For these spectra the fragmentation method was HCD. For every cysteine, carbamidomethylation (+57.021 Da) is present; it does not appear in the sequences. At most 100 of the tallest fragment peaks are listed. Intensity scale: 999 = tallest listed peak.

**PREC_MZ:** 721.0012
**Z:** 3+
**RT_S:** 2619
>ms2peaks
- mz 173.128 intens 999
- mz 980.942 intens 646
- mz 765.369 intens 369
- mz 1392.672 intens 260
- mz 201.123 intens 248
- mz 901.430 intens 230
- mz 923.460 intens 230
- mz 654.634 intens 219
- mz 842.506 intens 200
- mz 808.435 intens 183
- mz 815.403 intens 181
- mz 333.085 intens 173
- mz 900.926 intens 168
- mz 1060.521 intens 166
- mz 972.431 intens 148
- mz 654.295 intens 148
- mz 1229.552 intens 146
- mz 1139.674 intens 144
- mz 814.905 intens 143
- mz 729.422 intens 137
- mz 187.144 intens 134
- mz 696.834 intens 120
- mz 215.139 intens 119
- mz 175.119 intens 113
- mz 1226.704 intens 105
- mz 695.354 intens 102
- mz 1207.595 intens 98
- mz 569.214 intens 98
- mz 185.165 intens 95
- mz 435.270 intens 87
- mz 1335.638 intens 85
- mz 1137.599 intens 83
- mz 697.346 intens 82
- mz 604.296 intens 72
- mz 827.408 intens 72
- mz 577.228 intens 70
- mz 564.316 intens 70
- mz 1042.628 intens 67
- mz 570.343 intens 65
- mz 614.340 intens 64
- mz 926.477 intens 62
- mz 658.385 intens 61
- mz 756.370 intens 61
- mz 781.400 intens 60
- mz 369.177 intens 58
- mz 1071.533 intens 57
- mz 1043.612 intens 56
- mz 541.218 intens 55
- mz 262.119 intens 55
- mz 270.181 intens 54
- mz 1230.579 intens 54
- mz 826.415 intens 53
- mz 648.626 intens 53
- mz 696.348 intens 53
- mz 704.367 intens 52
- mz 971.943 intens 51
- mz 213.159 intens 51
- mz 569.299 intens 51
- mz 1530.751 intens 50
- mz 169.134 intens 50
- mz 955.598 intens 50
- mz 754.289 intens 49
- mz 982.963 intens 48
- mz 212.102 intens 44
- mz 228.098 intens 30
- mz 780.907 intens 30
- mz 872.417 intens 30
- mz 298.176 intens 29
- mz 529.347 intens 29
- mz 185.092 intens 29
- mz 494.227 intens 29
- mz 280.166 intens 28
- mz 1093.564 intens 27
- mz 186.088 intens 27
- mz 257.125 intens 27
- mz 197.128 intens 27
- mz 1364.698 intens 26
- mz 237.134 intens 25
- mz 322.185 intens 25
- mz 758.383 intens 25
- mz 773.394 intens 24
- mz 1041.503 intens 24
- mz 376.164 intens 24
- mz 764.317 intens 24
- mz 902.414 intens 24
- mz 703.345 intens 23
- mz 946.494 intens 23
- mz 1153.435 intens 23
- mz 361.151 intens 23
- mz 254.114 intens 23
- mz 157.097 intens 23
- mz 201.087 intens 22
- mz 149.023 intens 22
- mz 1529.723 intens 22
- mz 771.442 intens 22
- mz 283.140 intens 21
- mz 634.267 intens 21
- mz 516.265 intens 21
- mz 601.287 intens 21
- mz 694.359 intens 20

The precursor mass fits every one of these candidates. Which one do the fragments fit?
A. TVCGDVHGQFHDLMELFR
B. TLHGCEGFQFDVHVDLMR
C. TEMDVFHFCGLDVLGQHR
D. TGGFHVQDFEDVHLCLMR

Candidate A. Count of matched b and y ions: 21 for A, 2 for B, 1 for C and 1 for D.

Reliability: very strong
Fragment annotation: 175.119 (y1), 322.185 (y2), 435.270 (y3), 564.316 (y4), 695.354 (y5), 808.435 (y6), 923.460 (y7), 1060.521 (y8), 1207.595 (y9), 604.296 (y9 2+), 1335.638 (y10), 1392.672 (y11), 696.834 (y11 2+), 1529.723 (y12), 765.369 (y12 2+), 814.905 (y13 2+), 872.417 (y14 2+), 900.926 (y15 2+), 980.942 (y16 2+), 654.295 (y16 3+), 201.123 (b2), 361.151 (b3), 756.370 (y12-H2O 2+), 971.943 (y16-H2O 2+), 972.431 (y16-NH3 2+), 376.164 (b7-H2O 2+), 173.128 (a2), 186.088 (internal GQ), 237.134 (internal VH), 333.085 (internal CGD), 654.634 (y16 3+ isotope), 815.403 (y13 2+ isotope), 901.430 (y15 2+ isotope)